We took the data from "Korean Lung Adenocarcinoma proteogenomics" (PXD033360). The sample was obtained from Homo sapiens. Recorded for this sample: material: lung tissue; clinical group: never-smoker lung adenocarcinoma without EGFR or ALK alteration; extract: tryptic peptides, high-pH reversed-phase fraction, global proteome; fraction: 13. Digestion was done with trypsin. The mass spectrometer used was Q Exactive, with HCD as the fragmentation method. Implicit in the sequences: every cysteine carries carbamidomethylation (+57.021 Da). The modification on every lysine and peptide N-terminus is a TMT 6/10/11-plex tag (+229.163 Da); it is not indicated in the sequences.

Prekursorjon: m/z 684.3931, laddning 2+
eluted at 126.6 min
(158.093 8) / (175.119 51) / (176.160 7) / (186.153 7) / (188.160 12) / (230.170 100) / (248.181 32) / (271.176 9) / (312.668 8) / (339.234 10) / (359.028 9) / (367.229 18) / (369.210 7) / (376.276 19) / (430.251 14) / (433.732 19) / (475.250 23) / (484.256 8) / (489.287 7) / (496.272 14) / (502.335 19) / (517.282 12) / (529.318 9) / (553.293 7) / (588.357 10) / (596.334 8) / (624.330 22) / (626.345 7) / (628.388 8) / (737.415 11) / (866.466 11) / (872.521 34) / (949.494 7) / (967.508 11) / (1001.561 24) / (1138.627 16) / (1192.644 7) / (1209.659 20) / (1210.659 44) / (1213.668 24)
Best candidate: HEGALETLLR, probability 0.99
Modifications: only the fixed ones; Chemical formula: C57[13C]4H103N16[15N]O18; Calculated monoisotopic mass: 1366.7772 Da; Error: -4.0 ppm; Backbone bonds with an ion: 8 of 9; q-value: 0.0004; Protein match: Programmed cell death 6-interacting protein (PDCD6IP, Q8WUM4); Organism: Homo sapiens; Measured neutral mass: 1366.772 Da
Fragment ions: {"y1-NH3": 158.093, "y1": 175.119, "whole tag": 230.170, "y2-NH3": 271.176, "a1": 339.234, "b1": 367.229, "b5++": 369.210, "b6++": 433.732, "b7-H2O++": 475.250, "b7++": 484.256, "b2": 496.272, "y4": 502.335, "b3": 553.293, "a4": 596.334, "b4": 624.330, "b5": 737.415, "b6": 866.466, "y8": 872.521, "b7-H2O": 949.494, "b7": 967.508, "y9": 1001.561}